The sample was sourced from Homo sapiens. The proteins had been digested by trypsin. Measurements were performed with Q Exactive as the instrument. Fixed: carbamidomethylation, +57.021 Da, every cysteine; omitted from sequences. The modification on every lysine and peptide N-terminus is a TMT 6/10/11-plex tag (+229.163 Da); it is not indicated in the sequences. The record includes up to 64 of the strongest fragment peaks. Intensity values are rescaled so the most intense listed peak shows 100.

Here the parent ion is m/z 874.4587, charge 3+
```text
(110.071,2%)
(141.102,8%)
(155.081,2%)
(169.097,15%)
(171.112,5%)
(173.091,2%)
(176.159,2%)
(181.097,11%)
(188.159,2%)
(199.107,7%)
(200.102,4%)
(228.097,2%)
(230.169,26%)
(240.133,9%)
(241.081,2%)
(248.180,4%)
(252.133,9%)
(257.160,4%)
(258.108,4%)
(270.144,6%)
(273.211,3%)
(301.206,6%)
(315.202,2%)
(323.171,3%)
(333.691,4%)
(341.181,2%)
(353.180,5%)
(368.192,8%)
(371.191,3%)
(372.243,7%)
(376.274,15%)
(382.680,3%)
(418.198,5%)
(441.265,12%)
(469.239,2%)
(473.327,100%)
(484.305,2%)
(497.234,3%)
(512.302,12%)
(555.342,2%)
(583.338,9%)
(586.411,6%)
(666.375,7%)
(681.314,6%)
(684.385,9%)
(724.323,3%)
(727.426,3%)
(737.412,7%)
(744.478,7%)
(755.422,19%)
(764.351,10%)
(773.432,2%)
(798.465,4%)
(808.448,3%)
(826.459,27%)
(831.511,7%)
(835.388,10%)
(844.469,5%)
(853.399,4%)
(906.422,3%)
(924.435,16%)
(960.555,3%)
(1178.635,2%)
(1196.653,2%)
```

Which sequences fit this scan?
AAS[Phospho]AATAAPTATPAAQESGTIPK 0.99

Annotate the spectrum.
int AP-CO (141.10), int AT-H2O (155.08), int AP (169.10), int PT-CO (171.11), int AT (173.09), int PT-H2O (181.10), int PT (199.11), int AQ (200.10), cleaved tag (230.17), int AAP (240.13), int APT-H2O (252.13), int QE (258.11), int APT (270.14), a1 (273.21), b1 (301.21), int TAAP (341.18), int PAAQ (368.19), int PTAT (371.19), b2 (372.24), y1 (376.27), b3-H3PO4 (441.27), y2 (473.33), int PAAQE (497.23), b4-H3PO4 (512.30), b5-H3PO4 (583.34), y3 (586.41), b5 (681.31), b6-H3PO4 (684.39), y5 (744.48), b7-H3PO4 (755.42), b6-H2O (764.35), b8-H3PO4 (826.46), y6 (831.51), b7-H2O (835.39), b7 (853.40), b8-H2O (906.42), b8 (924.44), y7 (960.56), b12-H3PO4 (1196.65)

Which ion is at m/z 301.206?
The ion at m/z 301.206 is b1, corresponding to the first residue (A), charge 1+.

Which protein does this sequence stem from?
Alkyldihydroxyacetonephosphate synthase, peroxisomal (AGPS, O00116), residues 63 to 85.

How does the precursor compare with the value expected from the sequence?
Error +1.1 ppm vs. calculated m/z 874.4578.